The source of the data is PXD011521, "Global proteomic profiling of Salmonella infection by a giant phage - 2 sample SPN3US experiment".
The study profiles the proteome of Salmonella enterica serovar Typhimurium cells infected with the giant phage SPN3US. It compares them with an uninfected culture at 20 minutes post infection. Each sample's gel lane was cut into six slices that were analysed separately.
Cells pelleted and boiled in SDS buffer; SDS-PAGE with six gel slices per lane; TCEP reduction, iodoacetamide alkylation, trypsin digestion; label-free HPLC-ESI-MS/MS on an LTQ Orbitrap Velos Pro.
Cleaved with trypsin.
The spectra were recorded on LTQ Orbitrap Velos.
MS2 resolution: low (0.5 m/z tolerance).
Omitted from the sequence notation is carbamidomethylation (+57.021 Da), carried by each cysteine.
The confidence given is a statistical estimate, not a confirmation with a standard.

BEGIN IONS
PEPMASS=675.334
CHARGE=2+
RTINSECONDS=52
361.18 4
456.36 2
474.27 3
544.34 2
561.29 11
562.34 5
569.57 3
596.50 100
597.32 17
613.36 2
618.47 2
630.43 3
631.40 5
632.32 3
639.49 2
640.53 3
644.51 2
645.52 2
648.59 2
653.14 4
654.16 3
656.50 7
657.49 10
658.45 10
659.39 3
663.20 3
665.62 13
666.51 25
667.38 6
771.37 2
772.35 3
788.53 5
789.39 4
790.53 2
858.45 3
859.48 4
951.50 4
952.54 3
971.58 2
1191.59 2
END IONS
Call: GTPE[+14.0157]YNISLGER
Estimated probability: 90%
Alternatives: -
Modifications: methylation on E4; Molecular formula: C58H92N16O21; Monoisotopic mass: 1348.6623 Da; Share of listed intensity explained: 67%; Backbone bonds with an ion: 6 of 11; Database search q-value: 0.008; Precursor neutral mass: 1348.653 Da; Order not fixed by the main ion series: G1-T2, P3-E4, N6-I7, G10-R12
Explained peaks:
mz,ion
361.18,y3
456.36,y4-H2O
474.27,y4
561.29,y5
596.50,y10^2
656.50,y6-H2O
657.49,y6-NH3
666.51,parent-H2O^2
772.35,b7-NH3
788.53,y7
789.39,b7
790.53,b7 13C
858.45,b8-H2O
859.48,b8-NH3
951.50,y8
952.54,y8 13C
971.58,b9-H2O
1191.59,y10